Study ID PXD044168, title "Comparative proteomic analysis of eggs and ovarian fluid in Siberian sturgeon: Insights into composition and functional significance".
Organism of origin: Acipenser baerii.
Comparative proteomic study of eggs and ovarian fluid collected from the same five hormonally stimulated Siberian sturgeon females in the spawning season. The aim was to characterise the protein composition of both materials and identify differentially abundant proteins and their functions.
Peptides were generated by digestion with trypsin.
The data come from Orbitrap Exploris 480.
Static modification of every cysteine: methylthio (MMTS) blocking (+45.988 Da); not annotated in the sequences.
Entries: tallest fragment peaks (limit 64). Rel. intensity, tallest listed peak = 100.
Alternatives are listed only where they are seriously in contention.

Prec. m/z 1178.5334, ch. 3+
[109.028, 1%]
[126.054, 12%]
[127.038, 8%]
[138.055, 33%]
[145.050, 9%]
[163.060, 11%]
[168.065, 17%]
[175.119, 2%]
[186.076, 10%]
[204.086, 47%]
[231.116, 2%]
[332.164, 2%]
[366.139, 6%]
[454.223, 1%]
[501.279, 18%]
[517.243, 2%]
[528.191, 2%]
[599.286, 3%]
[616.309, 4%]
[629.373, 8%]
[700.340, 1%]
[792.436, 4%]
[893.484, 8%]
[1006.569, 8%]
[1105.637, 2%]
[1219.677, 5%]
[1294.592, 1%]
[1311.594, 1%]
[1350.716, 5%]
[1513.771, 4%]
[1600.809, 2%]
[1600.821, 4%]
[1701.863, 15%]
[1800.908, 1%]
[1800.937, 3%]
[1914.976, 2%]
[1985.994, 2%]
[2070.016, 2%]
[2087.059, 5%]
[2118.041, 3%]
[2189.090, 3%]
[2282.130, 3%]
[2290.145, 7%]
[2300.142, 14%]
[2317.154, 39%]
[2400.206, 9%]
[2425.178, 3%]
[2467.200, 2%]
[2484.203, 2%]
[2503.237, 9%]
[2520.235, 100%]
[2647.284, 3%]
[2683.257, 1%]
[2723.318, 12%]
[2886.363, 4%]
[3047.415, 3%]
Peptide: MVTAN[Glycan:HexNAc2Hex5]VTSYMNVLTYKPTQR
ID confidence: high
PTMs: an N-glycan of composition HexNAc2Hex5 on N5
Molecular formula: C147H241N29O66S2
Calculated monoisotopic mass: 3532.5835 Da
Mass error: -1.4 ppm
Intensity explained: 78%
From protein: Zona pellucida sperm-binding protein 3-like (ZP3, A0AAD8D2L1)
Annotated peaks: 138.06 (oxonium HexNAc fragment); 168.07 (oxonium HexNAc-2H2O); 175.12 (y1); 186.08 (oxonium HexNAc-H2O); 204.09 (oxonium HexNAc); 231.12 (b2); 332.16 (b3); 366.14 (oxonium HexHexNAc); 501.28 (y4); 517.24 (b5); 528.19 (oxonium Hex2HexNAc); 599.29 (b6-NH3); 616.31 (b6); 629.37 (y5); 700.34 (b7-NH3); 792.44 (y6); 893.48 (y7); 1006.57 (y8); 1105.64 (y9); 1219.68 (y10); 1294.59 (b12-NH3); 1350.72 (y11); 1513.77 (y12); 1600.82 (y13); 1701.86 (y14); 1800.94 (y15); 1914.98 (y16); 1985.99 (y17); 2070.02 (y18-NH3); 2087.06 (y18); 2317.15 (Y0); 2520.24 (Y1); 2723.32 (Y2); 3047.42 (Y4)